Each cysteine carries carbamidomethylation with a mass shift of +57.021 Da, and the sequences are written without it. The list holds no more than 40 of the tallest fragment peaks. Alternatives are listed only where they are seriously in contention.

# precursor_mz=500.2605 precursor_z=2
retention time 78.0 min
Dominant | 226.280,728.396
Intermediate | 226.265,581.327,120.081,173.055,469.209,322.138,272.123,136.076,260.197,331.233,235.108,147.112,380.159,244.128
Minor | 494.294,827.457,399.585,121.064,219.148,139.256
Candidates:
1. DGVFSYAIK, probability 99%
Mods: none | Elemental formula: C47H70N10O14 | Intensity explained: 63% | Bond coverage: 7 of 8 | Neutral mass: 998.506 Da | Residues whose order the peaks leave open: D1-G2
Marked peaks: 120.081 [imm. F], 136.076 [imm. Y], 147.112 [y1], 173.055 [b2], 235.108 [internal-FS], 244.128 [a3], 260.197 [y2], 272.123 [b3], 322.138 [internal-SYA], 331.233 [y3], 469.209 [internal-FSYA], 494.294 [y4], 581.327 [y5], 728.396 [y6], 827.457 [y7]

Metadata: The study covers Synechocystis sp. PCC 6803 and Chlamydomonas reinhardtii. Recorded for this sample: extract: co-immunoprecipitation eluate, in-gel trypsin digest. The protease here was trypsin. Fragment ions were generated by HCD.